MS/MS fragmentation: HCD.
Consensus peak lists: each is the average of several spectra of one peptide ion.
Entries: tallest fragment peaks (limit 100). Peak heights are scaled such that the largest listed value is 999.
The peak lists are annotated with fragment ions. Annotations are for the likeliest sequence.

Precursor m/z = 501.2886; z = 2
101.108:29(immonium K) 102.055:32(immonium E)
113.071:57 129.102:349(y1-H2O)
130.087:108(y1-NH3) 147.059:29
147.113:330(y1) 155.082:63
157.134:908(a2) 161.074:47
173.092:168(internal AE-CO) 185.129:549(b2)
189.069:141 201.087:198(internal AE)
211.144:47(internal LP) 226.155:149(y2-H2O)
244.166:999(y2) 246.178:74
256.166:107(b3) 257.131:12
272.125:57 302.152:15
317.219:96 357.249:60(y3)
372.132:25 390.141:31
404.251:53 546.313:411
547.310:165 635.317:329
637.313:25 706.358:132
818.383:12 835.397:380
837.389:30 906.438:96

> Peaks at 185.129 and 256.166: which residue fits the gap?
Here the gap is 71.037, a match for alanine (A) with its residue mass of 71.037.

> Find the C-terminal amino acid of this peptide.
Lysine, symbol K.

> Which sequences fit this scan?
AIAEM[Oxidation]ILPK, 99%